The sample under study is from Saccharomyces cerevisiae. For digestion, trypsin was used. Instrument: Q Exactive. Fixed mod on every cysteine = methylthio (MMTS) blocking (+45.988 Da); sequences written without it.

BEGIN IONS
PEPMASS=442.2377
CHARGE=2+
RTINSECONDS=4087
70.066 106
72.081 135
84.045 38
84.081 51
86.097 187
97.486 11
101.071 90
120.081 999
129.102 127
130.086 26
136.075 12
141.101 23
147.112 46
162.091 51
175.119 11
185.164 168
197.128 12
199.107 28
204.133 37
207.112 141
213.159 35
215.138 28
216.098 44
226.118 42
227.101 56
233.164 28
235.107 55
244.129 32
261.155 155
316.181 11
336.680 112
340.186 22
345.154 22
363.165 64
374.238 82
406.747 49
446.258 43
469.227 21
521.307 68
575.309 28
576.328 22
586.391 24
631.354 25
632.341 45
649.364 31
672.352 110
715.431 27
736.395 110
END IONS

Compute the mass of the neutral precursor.
882.461 Da, found by subtracting 1.00728 from the m/z and multiplying the difference by 2.

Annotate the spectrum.
147.11 y1 +K, 261.16 y2 +N, 374.24 y3 +L, 521.31 y4 +F, 649.36 y5 +Q, 736.40 y6 +S, 235.11 b2 +FS, 363.17 b3 +Q, 129.10 y1-18, 130.09 y1-17, 244.13 y2-17, 632.34 y5-17, 345.15 b3-18, 207.11 a2, 216.10 int(SQ), 84.05 Imm-Q-17, 84.08 Imm-K-17, 86.10 Imm-L/I, 101.07 Imm-Q, 120.08 Imm-F

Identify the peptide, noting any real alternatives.
1. FSQFLNK (99%)

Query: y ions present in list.
y1, y2, y3, y4, y5 and y6.

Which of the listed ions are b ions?
b2 and b3.

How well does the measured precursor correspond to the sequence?
Referenced to the computed m/z of 442.2373, the error is +1.0 ppm.

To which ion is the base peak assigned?
Peak m/z 120.081 -> Imm-F: the immonium ion of phenylalanine.